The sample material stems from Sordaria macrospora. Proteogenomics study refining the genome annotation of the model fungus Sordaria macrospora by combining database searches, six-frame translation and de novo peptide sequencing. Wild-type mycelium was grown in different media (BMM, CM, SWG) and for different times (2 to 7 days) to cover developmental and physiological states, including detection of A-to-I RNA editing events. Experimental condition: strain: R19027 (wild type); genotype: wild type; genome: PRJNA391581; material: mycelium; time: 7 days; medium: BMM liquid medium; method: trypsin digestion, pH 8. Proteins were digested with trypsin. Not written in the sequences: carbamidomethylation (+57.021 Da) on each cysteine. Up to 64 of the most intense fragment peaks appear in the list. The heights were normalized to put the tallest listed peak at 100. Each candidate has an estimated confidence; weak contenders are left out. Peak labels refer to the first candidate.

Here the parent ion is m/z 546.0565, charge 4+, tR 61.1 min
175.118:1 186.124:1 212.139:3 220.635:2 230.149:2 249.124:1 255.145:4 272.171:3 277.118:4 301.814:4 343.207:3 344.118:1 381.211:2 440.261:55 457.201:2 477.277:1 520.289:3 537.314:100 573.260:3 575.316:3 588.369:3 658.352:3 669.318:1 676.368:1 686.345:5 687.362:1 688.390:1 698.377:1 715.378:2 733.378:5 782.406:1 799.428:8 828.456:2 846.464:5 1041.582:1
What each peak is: 175.12 = y1 | 186.12 = int(GK) | 212.14 = b2-18 | 220.64 = y4^2 | 230.15 = b2 | 249.12 = int(FE-28) | 255.15 = y2-17 | 272.17 = y2 | 277.12 = int(FE) | 343.21 = y3 | 344.12 = int(DNN) | 440.26 = y4 | 457.20 = int(DNNL) | 520.29 = y5-17 | 537.31 = y5 | 573.26 = b5 | 658.35 = a6 | 669.32 = b6-17 | 686.35 = b6 | 782.41 = b7-17 | 799.43 = b7
Peptide call: TKDNNLLGKFELTGIPPAPR
Chance of being right: 99%
Chemical formula: C98H161N27O29
Error: +0.7 ppm
Intensity explained: 87%
Backbone bonds with an ion: 9 of 19
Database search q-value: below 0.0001
Neutral mass: 2180.197 Da
Stretches of unproven order: T1-K2, D3-N5, G8-I15